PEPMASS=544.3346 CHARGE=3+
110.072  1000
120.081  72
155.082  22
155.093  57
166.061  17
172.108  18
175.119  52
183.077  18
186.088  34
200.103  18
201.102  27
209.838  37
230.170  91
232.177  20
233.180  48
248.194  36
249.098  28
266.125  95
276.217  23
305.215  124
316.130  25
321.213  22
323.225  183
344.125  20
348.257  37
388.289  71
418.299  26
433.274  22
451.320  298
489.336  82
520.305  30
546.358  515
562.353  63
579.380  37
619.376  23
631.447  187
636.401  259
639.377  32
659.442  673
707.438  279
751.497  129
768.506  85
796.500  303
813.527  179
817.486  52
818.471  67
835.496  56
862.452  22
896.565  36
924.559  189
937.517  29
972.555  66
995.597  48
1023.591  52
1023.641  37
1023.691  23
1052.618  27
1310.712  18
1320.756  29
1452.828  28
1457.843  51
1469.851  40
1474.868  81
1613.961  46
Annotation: y1 +K[TMTpro] at 451.320, y2 +Q at 579.380, y3 +G at 636.401, y4 +A at 707.438, y5 +Q at 835.496, y6 +H at 972.555, b2 +[TMTpro]-AL at 489.336, b3 +G at 546.358, b4 +I at 659.442, b5 +H at 796.500, b6 +Q at 924.559, b7 +A at 995.597, b8 +G at 1052.618, y2-NH3 at 562.353, y3-NH3 at 619.376, y5-NH3 at 818.471, a1 at 348.257, a4 at 631.447, a5 at 768.506, a6 at 896.565, internal QA-CO at 172.108, internal GQ at 186.088, internal QA at 200.103, internal HQ at 266.125, imm H at 110.072, intact tag at 305.215
Rank 1: [TMTpro]-ALGIHQAGQK[TMTpro]
Confidence in the match: 98%
Not ruled out: none
Modifications: a TMTpro tag on the N-terminus and a TMTpro tag on K10 | Formula: C60[13C]14H125N17[15N]4O19 | Cleavages seen: 8 of 9 | Taxon: Python bivittatus | Order taken from the database: A1-L2

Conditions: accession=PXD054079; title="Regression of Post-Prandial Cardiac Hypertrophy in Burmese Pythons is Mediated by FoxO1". The sample originates from Python bivittatus. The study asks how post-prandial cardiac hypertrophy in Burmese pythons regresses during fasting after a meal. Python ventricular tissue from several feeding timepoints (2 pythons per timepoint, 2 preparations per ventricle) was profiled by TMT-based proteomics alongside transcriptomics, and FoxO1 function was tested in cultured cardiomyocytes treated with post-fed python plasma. Sample conditions: material: heart ventricle tissue; mixed: pooled feeding timepoints (TMT multiplex). Digestion of the proteins employed trypsin. Recorded on Q Exactive HF-X. Fragment peaks have been charge-reduced to 1+ wherever their charge could be determined.